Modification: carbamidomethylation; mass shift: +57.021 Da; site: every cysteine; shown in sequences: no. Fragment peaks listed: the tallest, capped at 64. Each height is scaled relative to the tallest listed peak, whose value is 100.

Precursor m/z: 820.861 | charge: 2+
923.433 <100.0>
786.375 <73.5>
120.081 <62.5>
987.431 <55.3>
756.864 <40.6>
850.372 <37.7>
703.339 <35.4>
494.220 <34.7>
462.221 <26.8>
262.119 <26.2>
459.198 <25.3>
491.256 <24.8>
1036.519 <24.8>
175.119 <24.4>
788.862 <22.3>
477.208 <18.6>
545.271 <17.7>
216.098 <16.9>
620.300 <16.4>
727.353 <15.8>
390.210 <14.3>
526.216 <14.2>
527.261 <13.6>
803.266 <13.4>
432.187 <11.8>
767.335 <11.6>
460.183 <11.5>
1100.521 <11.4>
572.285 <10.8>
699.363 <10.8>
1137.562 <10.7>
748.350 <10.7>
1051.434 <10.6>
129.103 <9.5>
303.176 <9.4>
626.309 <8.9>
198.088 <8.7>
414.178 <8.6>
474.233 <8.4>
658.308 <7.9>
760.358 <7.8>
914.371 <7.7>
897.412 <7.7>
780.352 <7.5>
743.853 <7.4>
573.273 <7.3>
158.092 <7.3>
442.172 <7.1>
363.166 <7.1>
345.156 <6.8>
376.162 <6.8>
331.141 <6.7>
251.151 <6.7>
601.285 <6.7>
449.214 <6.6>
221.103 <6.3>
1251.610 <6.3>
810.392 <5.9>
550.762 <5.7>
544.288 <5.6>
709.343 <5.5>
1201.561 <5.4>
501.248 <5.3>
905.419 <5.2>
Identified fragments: 120.081 immonium F, 158.092 y1-NH3, 175.119 y1, 198.088 internal SGA-H2O, 216.098 internal SGA, 262.119 b3, 303.176 y3, 345.156 internal FNT-H2O, 363.166 internal FNT, 376.162 b4, 390.210 y4, 449.214 a5, 459.198 b5-H2O, 460.183 b5-NH3, 474.233 y5-NH3, 477.208 b5, 491.256 y5, 494.220 y9-CH4SO 2+, 526.216 y9 2+, 572.285 b6-H2O, 573.273 b6-NH3, 620.300 y6, 703.339 y7-CH4SO, 709.343 b7-H2O, 727.353 b7, 767.335 y7, 788.862 precursor-CH4SO 2+, 810.392 b8-CH4SO, 850.372 y8-CH4SO, 914.371 y8, 987.431 y9-CH4SO, 1051.434 y9, 1100.521 y10-CH4SO, 1201.561 y11-CH4SO
Matches:
1. GGFNTIHM[Oxidation]M[Oxidation]ETSGAR (confidence 99%)
Modifications: oxidation on M8 and oxidation on M9 | Formula: C66H105N21O24S2 | Monoisotopic mass: 1639.7083 Da | Backbone bonds with an ion: 11 of 14 | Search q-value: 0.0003 | Taxon: Treponema denticola | Precursor neutral mass: 1639.707 Da | Order taken from the database: G1-F3, G13-A14

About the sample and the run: This sample is of Treponema denticola ATCC 35405 origin. Experimental condition: strain: ATCC 35405. Cleavage enzyme: trypsin. Spectra were acquired by HCD fragmentation; the instrument was Q Exactive.